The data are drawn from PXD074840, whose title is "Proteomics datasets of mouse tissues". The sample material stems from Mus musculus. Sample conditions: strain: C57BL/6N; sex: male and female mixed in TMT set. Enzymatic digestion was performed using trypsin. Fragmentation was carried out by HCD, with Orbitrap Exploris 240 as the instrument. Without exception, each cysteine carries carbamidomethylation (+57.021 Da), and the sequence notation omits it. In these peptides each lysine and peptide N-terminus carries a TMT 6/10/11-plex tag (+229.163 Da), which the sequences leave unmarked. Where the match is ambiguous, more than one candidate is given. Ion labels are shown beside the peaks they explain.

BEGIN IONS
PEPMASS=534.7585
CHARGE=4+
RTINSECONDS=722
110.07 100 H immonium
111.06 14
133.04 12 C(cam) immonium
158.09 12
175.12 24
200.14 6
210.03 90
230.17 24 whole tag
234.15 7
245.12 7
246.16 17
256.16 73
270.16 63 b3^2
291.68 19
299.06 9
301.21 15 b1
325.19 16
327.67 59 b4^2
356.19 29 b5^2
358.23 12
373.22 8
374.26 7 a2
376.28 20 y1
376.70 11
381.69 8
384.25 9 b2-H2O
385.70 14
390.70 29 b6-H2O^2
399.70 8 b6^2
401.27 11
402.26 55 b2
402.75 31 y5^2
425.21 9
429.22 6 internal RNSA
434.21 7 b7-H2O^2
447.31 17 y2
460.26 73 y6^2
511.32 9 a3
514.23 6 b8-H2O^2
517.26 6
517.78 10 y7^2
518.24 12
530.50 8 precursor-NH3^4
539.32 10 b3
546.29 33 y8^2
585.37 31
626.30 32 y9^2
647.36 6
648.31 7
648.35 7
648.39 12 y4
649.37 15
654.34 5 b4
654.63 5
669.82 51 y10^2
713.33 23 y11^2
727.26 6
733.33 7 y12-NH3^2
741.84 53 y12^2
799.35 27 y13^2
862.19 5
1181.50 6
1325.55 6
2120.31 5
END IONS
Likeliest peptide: ATHDGSSCGDDRNSAK [confident, 99%]
Mods: only the fixed ones | Chemical formula: C78[13C]8H140N26[15N]2O33S | Calculated monoisotopic mass: 2135.0067 Da | Precursor error: -0.9 ppm | Share of listed intensity explained: 64% | Cleavages seen: 14 of 15 | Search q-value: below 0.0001 | Taxon: Mus musculus | Order taken from the database: N13-S14